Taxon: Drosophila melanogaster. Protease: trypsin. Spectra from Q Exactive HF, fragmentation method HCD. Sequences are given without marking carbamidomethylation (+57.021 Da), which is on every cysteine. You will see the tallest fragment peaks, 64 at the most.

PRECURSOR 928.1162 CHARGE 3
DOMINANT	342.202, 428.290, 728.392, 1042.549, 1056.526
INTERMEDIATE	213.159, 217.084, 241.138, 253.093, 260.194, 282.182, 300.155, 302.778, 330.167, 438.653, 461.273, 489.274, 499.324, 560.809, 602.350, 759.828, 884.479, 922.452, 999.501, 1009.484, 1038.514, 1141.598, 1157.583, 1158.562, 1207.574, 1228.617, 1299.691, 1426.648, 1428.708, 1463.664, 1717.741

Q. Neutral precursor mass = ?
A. Multiplying (m/z − 1.00728) by 3 gives a neutral mass of 2781.327 Da.

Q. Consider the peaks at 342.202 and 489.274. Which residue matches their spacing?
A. With a residue mass of 147.068, phenylalanine (F) matches the gap of 147.072.

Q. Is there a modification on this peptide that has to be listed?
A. Yes; oxidation on M8 and oxidation on M14.

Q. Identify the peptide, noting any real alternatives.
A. IVEFLQSM[Oxidation]NEISAM[Oxidation]TGDGVNDAPALK (confidence 99%)

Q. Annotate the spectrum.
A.
- 260.194: y(2)
- 428.290: y(4)
- 499.324: y(5)
- 728.392: y(7)
- 884.479: y(9)
- 999.501: y(10)
- 1056.526: y(11)
- 1157.583: y(12)
- 213.159: b(2)
- 342.202: b(3)
- 489.274: b(4)
- 602.350: b(5)
- 1207.574: b(10)
- 1038.514: y(11)-H2O
- 461.273: a(4)
- 922.452: p-NH3+++
- 282.182: internal-PAL
- 330.167: internal-EIS

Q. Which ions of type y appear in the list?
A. y2, y4, y5, y7, y9, y10, y11 and y12.